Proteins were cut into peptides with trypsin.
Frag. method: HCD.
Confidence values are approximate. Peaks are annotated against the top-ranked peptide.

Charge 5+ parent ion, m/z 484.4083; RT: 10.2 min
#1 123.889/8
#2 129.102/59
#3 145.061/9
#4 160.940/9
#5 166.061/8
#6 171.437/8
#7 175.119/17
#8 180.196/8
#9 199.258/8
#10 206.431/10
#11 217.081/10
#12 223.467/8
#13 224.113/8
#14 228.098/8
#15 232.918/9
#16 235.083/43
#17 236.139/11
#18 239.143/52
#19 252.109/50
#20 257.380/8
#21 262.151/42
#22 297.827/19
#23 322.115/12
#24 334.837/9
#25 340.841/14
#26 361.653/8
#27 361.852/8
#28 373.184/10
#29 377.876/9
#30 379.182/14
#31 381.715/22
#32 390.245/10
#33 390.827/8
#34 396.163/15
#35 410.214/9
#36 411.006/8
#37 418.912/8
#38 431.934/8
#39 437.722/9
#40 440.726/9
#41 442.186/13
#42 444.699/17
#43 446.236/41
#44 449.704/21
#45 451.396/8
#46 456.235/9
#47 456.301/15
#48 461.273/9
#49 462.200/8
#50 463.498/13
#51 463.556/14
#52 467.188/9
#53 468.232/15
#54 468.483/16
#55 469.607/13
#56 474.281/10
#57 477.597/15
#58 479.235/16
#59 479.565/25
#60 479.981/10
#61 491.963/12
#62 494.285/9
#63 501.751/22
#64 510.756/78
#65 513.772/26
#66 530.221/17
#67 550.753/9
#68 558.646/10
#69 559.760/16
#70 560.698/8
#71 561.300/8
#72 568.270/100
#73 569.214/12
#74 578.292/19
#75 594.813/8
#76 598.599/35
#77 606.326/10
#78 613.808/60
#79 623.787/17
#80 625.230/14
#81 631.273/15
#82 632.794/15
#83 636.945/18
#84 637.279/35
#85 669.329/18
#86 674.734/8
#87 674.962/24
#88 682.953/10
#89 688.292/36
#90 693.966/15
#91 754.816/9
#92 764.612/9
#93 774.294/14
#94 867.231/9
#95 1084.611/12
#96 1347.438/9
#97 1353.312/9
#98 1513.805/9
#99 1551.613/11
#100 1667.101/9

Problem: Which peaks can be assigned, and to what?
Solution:
568.27: y9++
510.76: y8++
239.14: y4++
252.11: b2
235.08: b2-NH3
262.15: y2
446.24: y7++
637.28: y15+++ 13C
598.60: y14+++
674.96: y16+++
501.75: y8-H2O++
381.72: y6++
297.83: y7+++
636.95: y15+++
530.22: int. ERDE
623.79: y10-H2O++
175.12: y1
559.76: y9-NH3++
396.16: b4
632.79: y10++
693.97: y17+++
379.18: y9+++
625.23: b6
340.84: y8+++
322.12: b3-NH3
569.21: b10-NH3++
606.33: y5
217.08: int. ES
390.25: y3
373.18: int. RES
145.06: int. SG
437.72: y7-NH3++
224.11: a2

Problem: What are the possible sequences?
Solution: NHSGNDERDEEDEERESKSR, secure

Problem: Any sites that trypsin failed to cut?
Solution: Cleavage did not occur after R8, R15 and K18; the total is 3.

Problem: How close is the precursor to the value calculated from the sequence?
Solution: The computed m/z is 484.4088; the error is therefore -1.0 ppm.

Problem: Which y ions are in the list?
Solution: y1, y2, y3, y4, y5, y6, y7, y8, y9, y10, y14, y15, y16 and y17.

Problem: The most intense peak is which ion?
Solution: Assignment for m/z 568.270: y9++, i.e. the last 9 residues (DEERESKSR), charge 2+.